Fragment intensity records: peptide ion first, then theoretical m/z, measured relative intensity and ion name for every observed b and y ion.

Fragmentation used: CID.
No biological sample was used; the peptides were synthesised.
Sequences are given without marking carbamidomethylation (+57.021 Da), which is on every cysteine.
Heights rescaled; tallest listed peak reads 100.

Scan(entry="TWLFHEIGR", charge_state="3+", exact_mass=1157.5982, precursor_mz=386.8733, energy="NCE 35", ms2={173.116: (1, "y3^2+"), 175.119: (1, "y1"), 232.140: (1, "y2"), 237.637: (1, "y4^2+"), 288.134: (20, "b2"), 306.167: (8, "y5^2+"), 343.176: (2, "b5^2+"), 345.224: (1, "y3"), 379.701: (11, "y6^2+"), 401.218: (1, "b3"), 407.698: (1, "b6^2+"), 436.243: (100, "y7^2+"), 464.240: (1, "b7^2+"), 474.267: (2, "y4"), 529.283: (13, "y8^2+"), 548.287: (1, "b4"), 611.326: (1, "y5"), 685.346: (1, "b5"), 758.394: (1, "y6"), 814.388: (1, "b6"), 871.478: (1, "y7")})

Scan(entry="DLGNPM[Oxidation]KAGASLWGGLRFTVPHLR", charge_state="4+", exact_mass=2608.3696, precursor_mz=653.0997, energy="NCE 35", ms2={207.799: (1, "y5^3+"), 213.135: (1, "y3^2+"), 229.118: (5, "b2"), 261.661: (4, "y4^2+"), 286.140: (4, "b3"), 288.203: (3, "y2"), 311.195: (1, "y5^2+"), 361.719: (1, "y6^2+"), 380.233: (1, "y9^3+"), 386.687: (1, "b7^2+"), 399.240: (2, "y10^3+"), 400.183: (8, "b4"), 418.247: (6, "y11^3+"), 422.205: (3, "b8^2+"), 425.262: (2, "y3"), 435.253: (1, "y7^2+"), 450.716: (2, "b9^2+"), 480.274: (10, "y12^3+"), 486.234: (6, "b10^2+"), 497.235: (2, "b5"), 513.304: (3, "y8^2+"), 517.968: (8, "y13^3+"), 522.315: (17, "y4"), 529.750: (6, "b11^2+"), 546.979: (8, "y14^3+"), 569.846: (3, "y9^2+"), 570.658: (4, "y15^3+"), 580.966: (5, "b17^3+"), 586.292: (12, "b12^2+"), 589.665: (5, "y16^3+"), 598.357: (7, "y10^2+"), 613.344: (2, "y17^3+"), 621.383: (5, "y5"), 626.867: (37, "y11^2+"), 629.989: (4, "b18^3+"), 644.271: (17, "b6"), 663.672: (2, "b19^3+"), 679.332: (8, "b13^2+"), 696.695: (2, "b20^3+"), 705.054: (5, "y19^3+"), 707.843: (10, "b14^2+"), 719.907: (100, "y12^2+"), 722.431: (9, "y6"), 729.046: (5, "b21^3+"), 736.354: (3, "b15^2+"), 772.366: (5, "b7"), 774.732: (3, "b22^3+"), 775.420: (9, "y21^3+"), 776.449: (18, "y13^2+"), 794.427: (30, "y22^3+"), 812.427: (3, "b23^3+"), 819.965: (9, "y14^2+"), 832.122: (1, "y23^3+"), 843.403: (4, "b8"), 855.484: (8, "y15^2+"), 869.499: (2, "y7"), 870.946: (3, "b17^2+"), 883.994: (17, "y16^2+"), 900.424: (3, "b9"), 919.513: (7, "y17^2+"), 944.480: (2, "b18^2+"), 971.461: (3, "b10"), 983.560: (1, "y18^2+"), 995.004: (4, "b19^2+"), 1025.600: (1, "y8"), 1044.538: (6, "b20^2+"), 1058.494: (2, "b11"), 1093.065: (1, "b21^2+"), 1105.604: (1, "y20^2+"), 1138.684: (1, "y9"), 1161.594: (1, "b22^2+"), 1162.626: (1, "y21^2+"), 1171.578: (4, "b12"), 1195.706: (1, "y10")})

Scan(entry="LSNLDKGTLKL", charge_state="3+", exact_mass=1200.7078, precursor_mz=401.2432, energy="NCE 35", ms2={130.602: (1, "y2^2+"), 132.102: (2, "y1"), 187.144: (1, "y3^2+"), 201.123: (10, "b2"), 237.668: (1, "y4^2+"), 260.197: (1, "y2"), 266.179: (1, "y5^2+"), 315.166: (1, "b3"), 330.226: (4, "y6^2+"), 336.190: (1, "b6^2+"), 364.701: (1, "b7^2+"), 373.281: (4, "y3"), 387.740: (6, "y7^2+"), 415.224: (1, "b8^2+"), 428.250: (1, "b4"), 444.282: (5, "y8^2+"), 471.766: (1, "b9^2+"), 474.329: (1, "y4"), 501.303: (84, "y9^2+"), 531.350: (3, "y5"), 535.814: (18, "b10^2+"), 543.277: (2, "b5"), 544.819: (100, "y10^2+"), 659.445: (1, "y6"), 671.372: (1, "b6"), 728.394: (1, "b7"), 774.472: (1, "y7"), 829.441: (1, "b8"), 887.556: (1, "y8"), 942.525: (1, "b9")})

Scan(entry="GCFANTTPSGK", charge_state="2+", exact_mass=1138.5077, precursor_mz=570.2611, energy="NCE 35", ms2={204.134: (4, "y2"), 218.059: (19, "b2"), 245.137: (1, "y5^2+"), 291.166: (3, "y3"), 365.128: (18, "b3"), 388.201: (100, "y8^2+"), 388.219: (100, "y4"), 436.165: (18, "b4"), 461.735: (11, "y9^2+"), 489.267: (35, "y5"), 541.750: (7, "y10^2+"), 550.208: (9, "b5"), 590.314: (23, "y6"), 651.255: (11, "b6"), 704.357: (37, "y7"), 752.303: (20, "b7"), 775.394: (48, "y8"), 849.356: (12, "b8"), 922.463: (70, "y9"), 936.388: (5, "b9"), 993.409: (6, "b10")})

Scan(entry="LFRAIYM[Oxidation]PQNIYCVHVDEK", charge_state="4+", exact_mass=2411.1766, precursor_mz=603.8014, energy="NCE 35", ms2={209.134: (1, "b3^2+"), 209.775: (1, "y5^3+"), 261.160: (1, "b2"), 276.155: (7, "y2"), 296.141: (1, "y7^3+"), 301.195: (1, "b5^2+"), 314.158: (1, "y5^2+"), 350.496: (1, "y8^3+"), 382.726: (2, "b6^2+"), 388.190: (1, "y9^3+"), 391.182: (1, "y3"), 417.261: (1, "b3"), 426.205: (1, "y10^3+"), 443.708: (2, "y7^2+"), 456.244: (27, "b7^2+"), 468.891: (1, "y11^3+"), 488.298: (2, "b4"), 490.251: (2, "y4"), 501.242: (46, "y12^3+"), 525.240: (8, "y8^2+"), 550.253: (2, "y13^3+"), 568.800: (7, "b9^2+"), 581.782: (5, "y9^2+"), 625.821: (4, "b10^2+"), 627.310: (3, "y5"), 638.803: (20, "y10^2+"), 642.303: (1, "y15^3+"), 674.674: (1, "b16^3+"), 682.363: (4, "b11^2+"), 702.832: (2, "y11^2+"), 713.017: (6, "b17^3+"), 718.015: (5, "y17^3+"), 726.378: (1, "y6"), 751.359: (100, "y12^2+"), 763.895: (1, "b12^2+"), 764.445: (7, "b6"), 767.038: (2, "y18^3+"), 824.877: (2, "y13^2+"), 843.910: (1, "b13^2+"), 886.409: (1, "y7"), 893.444: (1, "b14^2+"), 906.408: (2, "y14^2+"), 911.481: (18, "b7"), 1008.534: (1, "b8"), 1049.472: (2, "y8"), 1133.543: (1, "b18^2+"), 1136.592: (1, "b9"), 1150.054: (1, "y18^2+"), 1162.556: (1, "y9"), 1276.599: (1, "y10"), 1501.710: (1, "y12")})

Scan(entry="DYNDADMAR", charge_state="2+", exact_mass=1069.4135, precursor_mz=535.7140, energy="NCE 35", ms2={175.119: (5, "y1"), 246.156: (11, "y2"), 279.098: (31, "b2"), 282.134: (1, "y5^2+"), 339.647: (1, "y6^2+"), 377.197: (15, "y3"), 393.140: (8, "b3"), 396.669: (12, "y7^2+"), 478.201: (13, "y8^2+"), 492.223: (37, "y4"), 508.167: (21, "b4"), 563.261: (31, "y5"), 579.205: (13, "b5"), 678.288: (40, "y6"), 694.231: (7, "b6"), 792.331: (100, "y7"), 825.272: (9, "b7"), 896.309: (14, "b8"), 955.394: (1, "y8")})

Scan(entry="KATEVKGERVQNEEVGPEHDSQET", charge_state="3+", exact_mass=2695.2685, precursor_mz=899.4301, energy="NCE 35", ms2={357.711: (1, "b7^2+"), 377.167: (5, "y3"), 430.230: (6, "b4"), 464.199: (5, "y4"), 500.204: (3, "y9^2+"), 500.283: (3, "b9^2+"), 529.298: (9, "b5"), 549.739: (7, "y10^2+"), 549.817: (7, "b10^2+"), 613.846: (2, "b11^2+"), 614.260: (2, "y11^2+"), 657.393: (14, "b6"), 670.868: (11, "b12^2+"), 678.781: (4, "y12^2+"), 714.414: (2, "b7"), 716.285: (21, "y6"), 735.389: (12, "b13^2+"), 735.803: (12, "y13^2+"), 799.832: (44, "y14^2+"), 799.910: (44, "b14^2+"), 843.457: (3, "b8"), 845.327: (19, "y7"), 849.444: (100, "b15^2+"), 877.955: (52, "b16^2+"), 927.417: (4, "y16^2+"), 942.380: (11, "y8"), 991.003: (56, "b18^2+"), 991.938: (6, "y17^2+"), 999.401: (55, "y9"), 999.558: (55, "b9"), 1020.449: (53, "y18^2+"), 1059.532: (44, "b19^2+"), 1084.496: (44, "y19^2+"), 1098.470: (22, "y10"), 1098.627: (22, "b10"), 1117.046: (91, "b20^2+"), 1134.030: (24, "y20^2+"), 1226.685: (4, "b11"), 1227.512: (9, "y11"), 1249.076: (19, "y22^2+"), 1284.594: (33, "y23^2+"), 1356.555: (3, "y12"), 1470.598: (5, "y13"), 1598.656: (2, "y14"), 1598.813: (2, "b14"), 1697.725: (4, "y15"), 1697.882: (4, "b15")})

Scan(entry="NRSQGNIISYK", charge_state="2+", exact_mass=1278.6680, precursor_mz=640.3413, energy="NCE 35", ms2={271.151: (4, "b2"), 272.135: (1, "b5^2+"), 310.176: (23, "y2"), 312.192: (1, "y5^2+"), 329.157: (1, "b6^2+"), 358.183: (2, "b3"), 369.213: (2, "y6^2+"), 385.699: (8, "b7^2+"), 397.208: (56, "y3"), 442.241: (1, "b8^2+"), 486.242: (10, "b4"), 505.269: (1, "y9^2+"), 510.292: (25, "y4"), 543.263: (3, "b5"), 567.289: (1, "b10^2+"), 583.320: (3, "y10^2+"), 623.376: (16, "y5"), 657.306: (16, "b6"), 737.419: (3, "y6"), 770.390: (48, "b7"), 794.441: (8, "y7"), 883.474: (100, "b8"), 922.499: (3, "y8"), 970.506: (51, "b9"), 1009.531: (12, "y9"), 1133.570: (34, "b10"), 1165.632: (1, "y10")})

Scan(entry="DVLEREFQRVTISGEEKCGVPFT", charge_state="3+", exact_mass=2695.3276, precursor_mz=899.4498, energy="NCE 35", ms2={267.134: (1, "y2"), 307.169: (1, "b5^2+"), 328.187: (1, "b3"), 364.187: (7, "y3"), 445.224: (1, "b7^2+"), 457.229: (1, "b4"), 463.255: (1, "y4"), 469.226: (1, "y8^2+"), 509.254: (1, "b8^2+"), 520.277: (1, "y5"), 562.258: (1, "y10^2+"), 587.304: (1, "b9^2+"), 613.330: (1, "b5"), 636.838: (1, "b10^2+"), 662.316: (1, "y12^2+"), 680.307: (1, "y6"), 687.362: (1, "b11^2+"), 742.373: (2, "b6"), 743.904: (3, "b12^2+"), 762.374: (1, "y14^2+"), 787.420: (2, "b13^2+"), 808.402: (1, "y7"), 815.931: (2, "b14^2+"), 840.425: (1, "y15^2+"), 880.452: (6, "b15^2+"), 889.441: (1, "b7"), 904.454: (1, "y16^2+"), 937.445: (2, "y8"), 944.974: (13, "b16^2+"), 977.988: (1, "y17^2+"), 1009.021: (10, "b17^2+"), 1017.500: (1, "b8"), 1066.487: (1, "y9"), 1089.036: (1, "b18^2+"), 1117.547: (8, "b19^2+"), 1120.560: (1, "y19^2+"), 1123.509: (1, "y10"), 1167.081: (100, "b20^2+"), 1173.601: (1, "b9"), 1210.541: (1, "y11"), 1215.608: (1, "b21^2+"), 1241.623: (1, "y21^2+"), 1272.670: (1, "b10"), 1289.142: (1, "b22^2+"), 1323.625: (1, "y12"), 1373.717: (1, "b11"), 1424.673: (1, "y13"), 1486.801: (1, "b12"), 1523.741: (1, "y14"), 1573.833: (1, "b13"), 1630.855: (1, "b14"), 1759.897: (1, "b15"), 1888.940: (1, "b16")})

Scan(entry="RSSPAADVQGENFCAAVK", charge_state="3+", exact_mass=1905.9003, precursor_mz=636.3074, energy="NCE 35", ms2={214.616: (1, "b4^2+"), 244.140: (1, "b2"), 246.181: (8, "y2"), 250.135: (1, "b5^2+"), 285.653: (2, "b6^2+"), 317.218: (7, "y3"), 331.172: (2, "b3"), 343.167: (6, "b7^2+"), 348.181: (1, "y6^2+"), 388.255: (8, "y4"), 392.701: (33, "b8^2+"), 405.202: (3, "y7^2+"), 428.225: (1, "b4"), 456.730: (10, "b9^2+"), 469.724: (1, "y8^2+"), 485.241: (9, "b10^2+"), 498.234: (14, "y9^2+"), 499.262: (9, "b5"), 548.286: (17, "y5"), 549.762: (12, "b11^2+"), 562.264: (15, "y10^2+"), 570.299: (9, "b6"), 606.784: (12, "b12^2+"), 611.798: (8, "y11^2+"), 669.311: (2, "y12^2+"), 680.318: (22, "b13^2+"), 685.326: (43, "b7"), 695.354: (12, "y6"), 704.830: (1, "y13^2+"), 740.348: (1, "y14^2+"), 760.333: (11, "b14^2+"), 784.395: (19, "b8"), 788.875: (1, "y15^2+"), 795.852: (17, "b15^2+"), 809.397: (17, "y7"), 831.370: (39, "b16^2+"), 832.391: (10, "y16^2+"), 875.907: (1, "y17^2+"), 880.905: (100, "b17^2+"), 912.453: (14, "b9"), 938.440: (6, "y8"), 969.475: (2, "b10"), 995.461: (32, "y9"), 1098.517: (1, "b11"), 1123.520: (10, "y10"), 1212.560: (1, "b12"), 1222.589: (1, "y11"), 1337.615: (1, "y12")})

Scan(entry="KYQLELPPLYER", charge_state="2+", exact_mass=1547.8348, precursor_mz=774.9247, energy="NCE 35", ms2={292.166: (22, "b2"), 304.162: (3, "y2"), 387.711: (3, "y6^2+"), 388.221: (4, "b6^2+"), 420.224: (12, "b3"), 436.747: (1, "b7^2+"), 444.253: (2, "y7^2+"), 467.225: (17, "y3"), 485.274: (2, "b8^2+"), 533.308: (24, "b4"), 541.816: (1, "b9^2+"), 580.309: (10, "y4"), 623.348: (1, "b10^2+"), 629.346: (5, "y10^2+"), 662.351: (36, "b5"), 677.362: (25, "y5"), 687.869: (1, "b11^2+"), 710.877: (8, "y11^2+"), 774.414: (1, "y6"), 872.488: (8, "b7"), 887.499: (100, "y7"), 969.540: (1, "b8"), 1016.541: (80, "y8"), 1082.625: (7, "b9"), 1129.625: (64, "y9"), 1245.688: (4, "b10"), 1257.684: (30, "y10"), 1374.730: (9, "b11"), 1420.747: (22, "y11")})

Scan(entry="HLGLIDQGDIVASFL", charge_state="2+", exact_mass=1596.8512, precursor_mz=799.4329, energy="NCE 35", ms2={251.150: (1, "b2"), 279.170: (13, "y2"), 308.172: (1, "b3"), 366.202: (8, "y3"), 389.216: (1, "b7^2+"), 421.256: (2, "b4"), 437.239: (11, "y4"), 475.241: (1, "b9^2+"), 531.783: (2, "b10^2+"), 534.340: (7, "b5"), 536.308: (10, "y5"), 581.317: (7, "b11^2+"), 616.835: (11, "b12^2+"), 649.367: (8, "b6"), 649.392: (8, "y6"), 660.351: (31, "b13^2+"), 733.886: (100, "b14^2+"), 764.419: (2, "y7"), 777.425: (17, "b7"), 821.440: (1, "y8"), 834.447: (2, "b8"), 949.474: (8, "b9"), 949.499: (8, "y9"), 1062.558: (23, "b10"), 1064.526: (9, "y10"), 1161.626: (42, "b11"), 1177.610: (2, "y11"), 1232.663: (36, "b12"), 1290.694: (1, "y12"), 1319.695: (25, "b13"), 1347.715: (1, "y13"), 1460.800: (1, "y14"), 1466.764: (1, "b14")})